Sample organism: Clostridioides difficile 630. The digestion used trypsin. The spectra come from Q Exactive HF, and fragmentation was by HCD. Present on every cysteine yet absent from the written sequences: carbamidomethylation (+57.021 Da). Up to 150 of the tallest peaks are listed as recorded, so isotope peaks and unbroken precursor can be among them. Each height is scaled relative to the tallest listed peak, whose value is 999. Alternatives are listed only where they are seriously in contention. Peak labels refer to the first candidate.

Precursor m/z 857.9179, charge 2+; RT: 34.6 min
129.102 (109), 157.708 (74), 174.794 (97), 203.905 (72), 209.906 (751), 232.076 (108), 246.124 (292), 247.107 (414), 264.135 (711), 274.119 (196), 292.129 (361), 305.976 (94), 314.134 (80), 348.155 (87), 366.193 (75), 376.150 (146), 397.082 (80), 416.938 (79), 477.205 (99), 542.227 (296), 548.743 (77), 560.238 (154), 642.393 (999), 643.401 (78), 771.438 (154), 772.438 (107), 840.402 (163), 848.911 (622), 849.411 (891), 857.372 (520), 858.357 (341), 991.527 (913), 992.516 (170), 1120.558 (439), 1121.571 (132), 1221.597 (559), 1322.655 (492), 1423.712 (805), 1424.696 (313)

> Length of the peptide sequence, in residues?
14 residues.

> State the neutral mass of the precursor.
Neutral mass: 1713.821 Da; formula: (m/z − 1.00728) × 2.

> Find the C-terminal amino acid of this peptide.
That is lysine (K).

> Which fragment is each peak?
| m/z | ion |
|---|---|
| 642.393 | y(5) |
| 771.438 | y(6) +E |
| 991.527 | y(8) +GY |
| 1120.558 | y(9) +E |
| 1221.597 | y(10) +T |
| 1322.655 | y(11) +T |
| 1423.712 | y(12) +T |
| 292.129 | b(2) +QY |
| 129.102 | y(1)-H2O |
| 274.119 | b(2)-H2O |
| 376.150 | b(3)-NH3 |
| 477.205 | b(4)-NH3 |
| 264.135 | a(2) |
| 848.911 | p-H2O^2+ |
| 849.411 | p-NH3^2+ |
| 643.401 | y(5) isotope |
| 772.438 | y(6) isotope |
| 1121.571 | y(9) isotope |

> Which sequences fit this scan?
QYTTTEGYEPLREK
ID confidence: 0.99

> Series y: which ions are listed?
y5, y6, y8, y9, y10, y11 and y12.